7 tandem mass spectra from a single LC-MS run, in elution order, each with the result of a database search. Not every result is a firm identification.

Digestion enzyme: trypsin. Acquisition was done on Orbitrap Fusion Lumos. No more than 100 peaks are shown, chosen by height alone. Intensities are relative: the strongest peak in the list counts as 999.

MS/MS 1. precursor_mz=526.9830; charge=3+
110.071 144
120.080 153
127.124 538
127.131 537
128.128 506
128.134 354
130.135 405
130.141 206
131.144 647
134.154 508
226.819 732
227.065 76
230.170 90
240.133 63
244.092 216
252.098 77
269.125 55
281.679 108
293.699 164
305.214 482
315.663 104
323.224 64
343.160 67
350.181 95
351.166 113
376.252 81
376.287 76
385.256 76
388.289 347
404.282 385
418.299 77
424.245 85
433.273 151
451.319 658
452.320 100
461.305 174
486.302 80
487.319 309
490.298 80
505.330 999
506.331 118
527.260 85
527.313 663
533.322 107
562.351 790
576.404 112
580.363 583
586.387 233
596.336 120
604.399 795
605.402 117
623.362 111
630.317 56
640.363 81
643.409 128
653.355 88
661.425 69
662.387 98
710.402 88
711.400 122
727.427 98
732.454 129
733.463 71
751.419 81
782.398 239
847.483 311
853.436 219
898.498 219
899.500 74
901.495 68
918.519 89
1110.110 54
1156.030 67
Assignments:
* 127.12 = tag reporter
* 127.13 = tag reporter
* 128.13 = tag reporter
* 128.13 = tag reporter
* 130.14 = tag reporter
* 130.14 = tag reporter
* 131.14 = tag reporter
* 134.15 = tag reporter
* 244.09 = internal QD
* 281.68 = y2++
* 305.21 = whole tag
* 343.16 = internal VQD
* 376.29 = a1
* 404.28 = b1
* 424.25 = y5++
* 451.32 = y1
* 452.32 = y1 iso1
* 487.32 = b2-H2O
* 505.33 = b2
* 506.33 = b2 iso1
* 562.35 = y2
* 576.40 = a3
* 586.39 = b3-H2O
* 604.40 = b3
* 605.40 = b3 iso1
* 643.41 = y3-H2O
* 661.43 = y3
* 732.45 = b4
* 733.46 = b4 iso1
* 847.48 = b5
* 901.50 = b6-NH3
* 918.52 = b6
Proposed sequence: [TMTpro]-VTVQDAVE[Dehydrated]K[TMTpro]
Assignment confidence: moderate, 75%
Competing matches: [TMTpro]-VTVQD[Dehydrated]AVEK[TMTpro] (very low, 5%)

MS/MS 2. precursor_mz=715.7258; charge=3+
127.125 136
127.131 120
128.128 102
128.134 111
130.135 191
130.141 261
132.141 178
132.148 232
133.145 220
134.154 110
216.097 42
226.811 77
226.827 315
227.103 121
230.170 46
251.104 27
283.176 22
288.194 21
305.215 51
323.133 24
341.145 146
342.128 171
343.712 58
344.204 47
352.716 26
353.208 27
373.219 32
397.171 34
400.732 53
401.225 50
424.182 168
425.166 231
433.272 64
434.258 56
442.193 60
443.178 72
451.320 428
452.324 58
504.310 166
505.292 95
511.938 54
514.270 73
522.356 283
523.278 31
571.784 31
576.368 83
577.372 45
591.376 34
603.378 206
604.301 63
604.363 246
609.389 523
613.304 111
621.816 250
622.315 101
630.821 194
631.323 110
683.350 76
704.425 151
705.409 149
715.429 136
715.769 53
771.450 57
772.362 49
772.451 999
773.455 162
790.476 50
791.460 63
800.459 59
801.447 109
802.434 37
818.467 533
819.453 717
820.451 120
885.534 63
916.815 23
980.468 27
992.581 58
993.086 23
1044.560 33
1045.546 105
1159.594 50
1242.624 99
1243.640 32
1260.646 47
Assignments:
* 127.13 = tag reporter
* 127.13 = tag reporter
* 128.13 = tag reporter
* 128.13 = tag reporter
* 130.14 = tag reporter
* 130.14 = tag reporter
* 132.14 = tag reporter
* 132.15 = tag reporter
* 133.15 = tag reporter
* 134.15 = tag reporter
* 216.10 = internal NT
* 227.10 = internal PE
* 251.10 = internal YS
* 305.22 = whole tag
* 323.13 = internal PEN-H2O
* 341.15 = internal PEN
* 342.13 = internal N[Deamidated]PE
* 433.27 = b1
* 442.19 = internal PENT
* 443.18 = internal TN[Deamidated]PE
* 451.32 = y1
* 452.32 = y1 iso1
* 504.31 = b2
* 522.36 = y2
* 591.38 = y3-H2O
* 603.38 = b3
* 609.39 = y3
* 704.43 = b4
* 772.45 = y4
* 773.46 = y4 iso1
* 791.46 = a5
* 801.45 = b5-H2O
* 819.45 = b5
* 820.45 = b5 iso1
* 885.53 = y5
* 1045.55 = b7
* 1159.59 = b8
* 1242.62 = b9-H2O
* 1260.65 = b9
Proposed sequence: [TMTpro]-QAVTN[Deamidated]PENTIYSAK[TMTpro]
Assignment confidence: moderate, 75%
Competing matches: [TMTpro]-Q[Deamidated]AVTNPENTIYSAK[TMTpro] (very low, 10%); [TMTpro]-QAVTNPEN[Deamidated]TIYSAK[TMTpro] (very low, 10%)

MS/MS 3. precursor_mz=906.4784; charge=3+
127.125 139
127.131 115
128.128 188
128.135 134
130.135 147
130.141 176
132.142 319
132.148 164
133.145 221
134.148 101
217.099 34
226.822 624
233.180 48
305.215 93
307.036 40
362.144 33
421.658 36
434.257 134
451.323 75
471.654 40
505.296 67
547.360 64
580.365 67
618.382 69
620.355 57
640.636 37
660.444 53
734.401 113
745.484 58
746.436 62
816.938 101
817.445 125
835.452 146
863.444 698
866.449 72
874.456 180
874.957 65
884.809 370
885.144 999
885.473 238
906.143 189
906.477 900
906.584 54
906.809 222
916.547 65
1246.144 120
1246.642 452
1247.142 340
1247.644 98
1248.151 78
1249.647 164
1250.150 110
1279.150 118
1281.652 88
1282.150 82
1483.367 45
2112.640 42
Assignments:
* 127.13 = tag reporter
* 127.13 = tag reporter
* 128.13 = tag reporter
* 128.14 = tag reporter
* 130.14 = tag reporter
* 130.14 = tag reporter
* 132.14 = tag reporter
* 132.15 = tag reporter
* 133.15 = tag reporter
* 134.15 = tag reporter
* 305.22 = whole tag
* 434.26 = b1
* 451.32 = y1
* 505.30 = b2
* 580.37 = y2
* 618.38 = b3
* 746.44 = b4
* 816.94 = b12++
* 817.45 = b12++ iso1
* 874.46 = b13++
* 874.96 = b13++ iso1
* 884.81 = precursor-CH4SO+++
* 885.14 = precursor-CH4SO+++ iso1
* 885.47 = precursor-CH4SO+++ iso2
* 906.14 = precursor+++
* 906.48 = precursor+++ iso1
* 906.81 = precursor+++ iso2
* 916.55 = b6
Proposed sequence: [TMTpro]-EALQAVYARPNDDEM[Oxidation]IEK[TMTpro] via the M+1 peak
Assignment confidence: high, 90%

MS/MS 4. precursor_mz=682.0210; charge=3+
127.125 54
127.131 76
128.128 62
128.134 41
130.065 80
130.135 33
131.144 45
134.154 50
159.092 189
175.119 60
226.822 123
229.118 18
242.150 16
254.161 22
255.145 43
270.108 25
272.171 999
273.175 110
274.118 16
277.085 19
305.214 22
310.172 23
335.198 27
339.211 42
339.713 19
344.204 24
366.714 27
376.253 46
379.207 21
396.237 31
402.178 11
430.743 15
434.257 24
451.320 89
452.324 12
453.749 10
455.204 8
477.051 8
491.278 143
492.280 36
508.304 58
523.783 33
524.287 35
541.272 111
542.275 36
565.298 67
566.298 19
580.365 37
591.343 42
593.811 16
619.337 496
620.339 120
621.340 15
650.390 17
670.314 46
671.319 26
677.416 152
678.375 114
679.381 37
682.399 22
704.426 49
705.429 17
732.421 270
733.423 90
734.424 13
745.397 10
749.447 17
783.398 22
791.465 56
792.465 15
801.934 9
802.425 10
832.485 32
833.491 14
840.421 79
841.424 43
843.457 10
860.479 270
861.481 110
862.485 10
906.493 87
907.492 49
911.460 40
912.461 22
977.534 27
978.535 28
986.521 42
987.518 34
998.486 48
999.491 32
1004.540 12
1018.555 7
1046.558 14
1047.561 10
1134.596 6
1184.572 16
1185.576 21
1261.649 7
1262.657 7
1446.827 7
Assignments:
* 127.13 = tag reporter
* 127.13 = tag reporter
* 128.13 = tag reporter
* 128.13 = tag reporter
* 130.14 = tag reporter
* 131.14 = tag reporter
* 134.15 = tag reporter
* 159.09 = imm(W)
* 175.12 = y1
* 242.15 = internal QI
* 254.16 = y2-H2O
* 255.15 = y2-NH3
* 270.11 = internal PGD
* 272.17 = y2
* 273.18 = y2 iso1
* 274.12 = internal WS
* 305.21 = whole tag
* 376.25 = b1
* 402.18 = internal QWS
* 491.28 = b2
* 492.28 = b2 iso1
* 541.27 = y5
* 542.28 = y5 iso1
* 591.34 = a3
* 619.34 = b3
* 620.34 = b3 iso1
* 621.34 = b3 iso2
* 670.31 = y6
* 671.32 = y6 iso1
* 704.43 = a4
* 705.43 = a4 iso1
* 732.42 = b4
* 733.42 = b4 iso1
* 734.42 = b4 iso2
* 783.40 = y7
* 832.49 = a5
* 833.49 = a5 iso1
* 840.42 = y8
* 841.42 = y8 iso1
* 843.46 = b5-NH3
* 860.48 = b5
* 861.48 = b5 iso1
* 862.49 = b5 iso2
* 911.46 = y9
* 912.46 = y9 iso1
* 998.49 = y10
* 999.49 = y10 iso1
* 1046.56 = b6
* 1047.56 = b6 iso1
* 1184.57 = y11
* 1185.58 = y11 iso1
* 1261.65 = b9
* 1262.66 = b9 iso1
Proposed sequence: [TMTpro]-ADQIQWSAGIEPGDPR
Assignment confidence: moderate, 75%
Competing matches: [TMTpro]-ADQIQWASGIEPGDPR (very low, 25%)

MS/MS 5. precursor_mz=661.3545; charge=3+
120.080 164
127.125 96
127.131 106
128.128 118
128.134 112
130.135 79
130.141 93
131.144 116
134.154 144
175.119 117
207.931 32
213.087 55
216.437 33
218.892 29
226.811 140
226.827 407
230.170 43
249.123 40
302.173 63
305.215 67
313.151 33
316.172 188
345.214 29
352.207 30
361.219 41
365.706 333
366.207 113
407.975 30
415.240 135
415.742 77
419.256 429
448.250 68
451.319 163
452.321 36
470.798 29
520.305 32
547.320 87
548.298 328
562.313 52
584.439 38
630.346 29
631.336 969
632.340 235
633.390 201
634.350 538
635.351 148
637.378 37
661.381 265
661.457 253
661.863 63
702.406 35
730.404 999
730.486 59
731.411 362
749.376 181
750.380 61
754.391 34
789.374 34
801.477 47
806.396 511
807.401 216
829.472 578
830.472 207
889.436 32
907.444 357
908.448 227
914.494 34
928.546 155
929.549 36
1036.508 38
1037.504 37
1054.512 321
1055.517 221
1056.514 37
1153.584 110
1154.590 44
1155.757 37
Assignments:
* 120.08 = imm(F)
* 127.13 = tag reporter
* 127.13 = tag reporter
* 128.13 = tag reporter
* 128.13 = tag reporter
* 130.14 = tag reporter
* 130.14 = tag reporter
* 131.14 = tag reporter
* 134.15 = tag reporter
* 175.12 = y1
* 213.09 = internal PD
* 249.12 = internal FT
* 305.22 = whole tag
* 361.22 = y3
* 419.26 = b1
* 448.25 = y4
* 547.32 = y5
* 631.34 = b3
* 632.34 = b3 iso1
* 634.35 = y6
* 635.35 = y6 iso1
* 702.41 = a4
* 730.40 = b4
* 731.41 = b4 iso1
* 749.38 = y7
* 750.38 = y7 iso1
* 789.37 = y8-NH3
* 801.48 = a5
* 806.40 = y8
* 807.40 = y8 iso1
* 829.47 = b5
* 830.47 = b5 iso1
* 889.44 = y9-H2O
* 907.44 = y9
* 908.45 = y9 iso1
* 928.55 = b6
* 929.55 = b6 iso1
* 1036.51 = y10-H2O
* 1037.50 = y10-H2O iso1
* 1054.51 = y10
* 1055.52 = y10 iso1
* 1056.51 = y10 iso2
* 1153.58 = y11
* 1154.59 = y11 iso1
Proposed sequence: [TMTpro]-NPDVVVFTGN[Deamidated]SVSSVR
Assignment confidence: very high, 99%

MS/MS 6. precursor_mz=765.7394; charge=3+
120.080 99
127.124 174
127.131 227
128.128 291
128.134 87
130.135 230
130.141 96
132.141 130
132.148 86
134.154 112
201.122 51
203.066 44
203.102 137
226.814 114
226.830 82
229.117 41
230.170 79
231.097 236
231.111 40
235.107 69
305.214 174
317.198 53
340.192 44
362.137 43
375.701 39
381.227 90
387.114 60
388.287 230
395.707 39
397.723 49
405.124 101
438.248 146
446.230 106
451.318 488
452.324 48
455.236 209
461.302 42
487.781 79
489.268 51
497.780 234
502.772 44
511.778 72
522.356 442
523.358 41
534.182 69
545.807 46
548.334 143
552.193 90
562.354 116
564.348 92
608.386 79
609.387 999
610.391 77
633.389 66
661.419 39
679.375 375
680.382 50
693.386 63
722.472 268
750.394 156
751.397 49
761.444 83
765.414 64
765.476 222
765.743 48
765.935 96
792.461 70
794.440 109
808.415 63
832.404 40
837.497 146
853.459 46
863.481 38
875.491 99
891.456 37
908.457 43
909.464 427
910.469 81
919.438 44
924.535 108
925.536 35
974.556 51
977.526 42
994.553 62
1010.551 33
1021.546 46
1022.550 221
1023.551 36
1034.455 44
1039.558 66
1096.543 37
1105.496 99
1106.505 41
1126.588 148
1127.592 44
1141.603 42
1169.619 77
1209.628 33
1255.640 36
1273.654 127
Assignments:
* 120.08 = imm(F)
* 127.12 = tag reporter
* 127.13 = tag reporter
* 128.13 = tag reporter
* 128.13 = tag reporter
* 130.14 = tag reporter
* 130.14 = tag reporter
* 132.14 = tag reporter
* 132.15 = tag reporter
* 134.15 = tag reporter
* 201.12 = internal IS
* 203.07 = internal SD
* 203.10 = a2
* 229.12 = internal DI
* 231.10 = b2
* 235.11 = internal FS
* 305.21 = whole tag
* 362.14 = b3
* 397.72 = b4++
* 405.12 = internal SDSD
* 446.23 = b5-H2O++
* 451.32 = y1
* 452.32 = y1 iso1
* 455.24 = b5++
* 502.77 = b6-H2O++
* 511.78 = b6++
* 522.36 = y2
* 523.36 = y2 iso1
* 548.33 = internal K[TMTpro]D
* 564.35 = internal MK[TMTpro]
* 609.39 = y3
* 610.39 = y3 iso1
* 661.42 = internal K[TMTpro]DI
* 679.38 = internal MK[TMTpro]D
* 680.38 = internal MK[TMTpro]D iso1
* 693.39 = internal EMK[TMTpro]
* 722.47 = y4
* 792.46 = internal MK[TMTpro]DI
* 794.44 = b4
* 808.42 = internal EMK[TMTpro]D
* 837.50 = y5
* 891.46 = b5-H2O
* 909.46 = b5
* 910.47 = b5 iso1
* 924.54 = y6
* 925.54 = y6 iso1
* 994.55 = a6
* 1021.55 = y7-H2O
* 1022.55 = b6
* 1023.55 = b6 iso1
* 1039.56 = y7
* 1126.59 = y8
* 1127.59 = y8 iso1
* 1169.62 = b7
* 1255.64 = y9-H2O
* 1273.65 = y9
Proposed sequence: TEMK[TMTpro]DIFSDSDISAK[TMTpro]
Assignment confidence: very high, 99%

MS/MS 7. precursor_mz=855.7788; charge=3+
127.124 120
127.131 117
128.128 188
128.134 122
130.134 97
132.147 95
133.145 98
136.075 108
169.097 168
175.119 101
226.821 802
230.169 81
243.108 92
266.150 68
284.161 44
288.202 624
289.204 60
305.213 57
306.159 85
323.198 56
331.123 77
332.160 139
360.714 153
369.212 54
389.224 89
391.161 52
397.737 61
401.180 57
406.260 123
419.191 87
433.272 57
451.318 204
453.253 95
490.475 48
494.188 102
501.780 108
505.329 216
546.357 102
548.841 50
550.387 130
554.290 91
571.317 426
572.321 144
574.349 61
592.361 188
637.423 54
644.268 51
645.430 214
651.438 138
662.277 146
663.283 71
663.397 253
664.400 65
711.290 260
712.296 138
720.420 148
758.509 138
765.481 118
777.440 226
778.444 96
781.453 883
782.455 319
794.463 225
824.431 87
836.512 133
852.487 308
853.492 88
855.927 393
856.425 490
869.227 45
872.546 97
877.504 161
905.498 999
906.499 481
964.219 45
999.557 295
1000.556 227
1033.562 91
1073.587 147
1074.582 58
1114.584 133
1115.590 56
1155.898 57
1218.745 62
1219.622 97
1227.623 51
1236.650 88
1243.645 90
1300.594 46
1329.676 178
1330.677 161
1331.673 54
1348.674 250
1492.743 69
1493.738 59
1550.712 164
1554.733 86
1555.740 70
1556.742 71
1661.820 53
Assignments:
* 127.12 = tag reporter
* 127.13 = tag reporter
* 128.13 = tag reporter
* 128.13 = tag reporter
* 130.13 = tag reporter
* 132.15 = tag reporter
* 133.15 = tag reporter
* 136.08 = imm(Y)
* 169.10 = internal PA
* 175.12 = y1
* 243.11 = internal GGQ
* 288.20 = y2
* 289.20 = y2 iso1
* 305.21 = whole tag
* 331.12 = internal SQD
* 332.16 = internal PAY
* 391.16 = internal QDF
* 406.26 = b1
* 419.19 = internal PAYS
* 494.19 = internal YSQD
* 505.33 = b2
* 554.29 = y5-NH3
* 571.32 = y5
* 572.32 = y5 iso1
* 574.35 = b3-H2O
* 592.36 = b3
* 662.28 = internal PAYSQD
* 663.28 = internal PAYSQD iso1
* 663.40 = b4
* 664.40 = b4 iso1
* 720.42 = b5
* 777.44 = b6
* 778.44 = b6 iso1
* 781.45 = y7
* 782.46 = y7 iso1
* 852.49 = y8
* 853.49 = y8 iso1
* 877.50 = a7
* 905.50 = b7
* 906.50 = b7 iso1
* 999.56 = y9
* 1000.56 = y9 iso1
* 1073.59 = b9
* 1074.58 = b9 iso1
* 1114.58 = y10
* 1115.59 = y10 iso1
* 1219.62 = b10-NH3
* 1236.65 = b10
* 1329.68 = y12
* 1330.68 = y12 iso1
* 1331.67 = y12 iso2
* 1492.74 = y13
* 1493.74 = y13 iso1
Proposed sequence: [TMTpro]-TVSAGGQPAYSQDFAPLPADIR
Assignment confidence: very high, 99%